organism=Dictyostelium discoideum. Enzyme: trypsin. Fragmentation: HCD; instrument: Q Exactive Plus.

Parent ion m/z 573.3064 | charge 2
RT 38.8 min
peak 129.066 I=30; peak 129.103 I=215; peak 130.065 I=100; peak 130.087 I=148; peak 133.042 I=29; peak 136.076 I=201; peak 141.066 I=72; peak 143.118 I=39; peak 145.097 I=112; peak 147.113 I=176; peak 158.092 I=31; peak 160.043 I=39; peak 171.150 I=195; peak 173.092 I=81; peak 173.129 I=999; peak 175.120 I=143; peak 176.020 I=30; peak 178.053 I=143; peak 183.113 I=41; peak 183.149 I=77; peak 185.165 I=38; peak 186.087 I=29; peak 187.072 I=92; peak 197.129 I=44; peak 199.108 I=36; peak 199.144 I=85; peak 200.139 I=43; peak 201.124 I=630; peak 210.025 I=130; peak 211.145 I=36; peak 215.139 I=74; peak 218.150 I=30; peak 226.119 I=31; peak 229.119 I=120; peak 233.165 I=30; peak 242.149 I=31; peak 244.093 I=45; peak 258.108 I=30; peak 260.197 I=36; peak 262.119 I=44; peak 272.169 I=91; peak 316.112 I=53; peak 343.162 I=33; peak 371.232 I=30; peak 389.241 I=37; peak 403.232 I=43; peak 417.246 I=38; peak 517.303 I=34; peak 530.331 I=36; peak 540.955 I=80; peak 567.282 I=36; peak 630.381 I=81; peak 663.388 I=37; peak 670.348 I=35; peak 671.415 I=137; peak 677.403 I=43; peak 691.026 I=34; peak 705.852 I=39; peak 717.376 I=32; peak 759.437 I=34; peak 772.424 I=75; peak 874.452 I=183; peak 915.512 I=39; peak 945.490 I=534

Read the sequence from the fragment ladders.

At charge 2+, a precursor m/z of 573.3064 gives a neutral mass of 1144.598 Da.

From the C-terminus, the y series, with water plus one proton (19.018) as its origin:
y1 147.113: +128.095 = K
y2 260.197: +113.084 = L/I
y3 389.241: +129.044 = E
y4 517.303: +128.062 = Q
y5 630.381: +113.078 = L/I
y6 759.437: +129.056 = E
y7 874.452: +115.015 = D
y8 945.490: +71.038 = A
Remainder from the last y ion to MH+: 200.12 = a gap, perhaps L/I + S, or T + V

Sequence with mass gaps: [200.12]ADELQELK. Leu and Ile weigh the same, so both are written L.

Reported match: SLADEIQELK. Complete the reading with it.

200.12 = SL (calculated 200.116)
Whole peptide: calculated 1144.598 Da, measured 1144.598.

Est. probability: 0.99
Labelled peaks: y1-H2O 129.103, y1-NH3 130.087, y1 147.113, a2 173.129, b2-H2O 183.113, int AD 187.072, b2 201.124, int IQ 242.149, int QE 258.108, y2 260.197, y3-H2O 371.232, y3 389.241, y4 517.303, y5 630.381, y6 759.437, y7 874.452, y8 945.490